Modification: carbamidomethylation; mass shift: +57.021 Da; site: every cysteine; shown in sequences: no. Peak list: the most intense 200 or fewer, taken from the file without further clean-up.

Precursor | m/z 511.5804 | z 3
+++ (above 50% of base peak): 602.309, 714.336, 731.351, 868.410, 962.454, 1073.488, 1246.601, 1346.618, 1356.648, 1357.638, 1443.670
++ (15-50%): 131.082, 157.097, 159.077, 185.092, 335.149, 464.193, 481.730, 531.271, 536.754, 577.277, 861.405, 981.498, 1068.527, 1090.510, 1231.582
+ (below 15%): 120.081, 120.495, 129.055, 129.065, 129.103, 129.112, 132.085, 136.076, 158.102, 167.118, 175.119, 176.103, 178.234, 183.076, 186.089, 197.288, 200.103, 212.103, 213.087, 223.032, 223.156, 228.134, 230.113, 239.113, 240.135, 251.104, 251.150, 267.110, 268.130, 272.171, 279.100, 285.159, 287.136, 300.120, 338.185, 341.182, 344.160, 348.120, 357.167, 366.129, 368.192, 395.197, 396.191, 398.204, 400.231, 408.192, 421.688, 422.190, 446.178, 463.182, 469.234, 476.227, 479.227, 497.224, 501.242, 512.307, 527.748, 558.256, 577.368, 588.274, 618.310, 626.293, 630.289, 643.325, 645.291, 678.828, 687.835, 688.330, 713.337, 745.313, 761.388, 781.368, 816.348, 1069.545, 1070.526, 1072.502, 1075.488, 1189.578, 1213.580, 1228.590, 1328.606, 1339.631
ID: SAQGVQTFHIECR - 99%
Chemical formula: C64H101N21O21S
Calculated mass: 1531.7202 Da
Backbone bonds with an ion: 11 of 12
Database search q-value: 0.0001
Assigned peaks:
120.081: imm. F
129.103: int. GV-CO
131.082: a2
132.085: a2 iso1
157.097: int. GV
158.102: int. GV iso1
159.077: b2
175.119: y1
186.089: int. QG
200.103: int. AQ
212.103: int. QT-H2O
223.156: int. HI-CO
228.134: int. VQ
230.113: int. QT
251.150: int. HI
285.159: int. QGV
287.136: b3
335.149: y2
344.160: b4
446.178: y3-H2O
464.193: y3
481.730: y7²⁺
536.754: y8-H2O²⁺
577.277: y4
678.828: y11-H2O²⁺
687.835: y11²⁺
714.336: y5
861.405: y6
962.454: y7
1069.545: b10
1072.502: y8-H2O
1073.488: y8-NH3
1090.510: y8
1189.578: y9
1228.590: y10-H2O
1246.601: y10
1356.648: y11-H2O
1357.638: y11-NH3

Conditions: The study's record names Spodoptera frugiperda and Trichoplusia ni. Sample details: strain: High Five; material: cells; extract: tryptic peptides, high pH reversed-phase prefractionated; method: MaxQuant Andromeda peak list, HCD FTMS. Enzyme: trypsin. Fragment peaks have been charge-reduced to 1+ wherever their charge could be determined.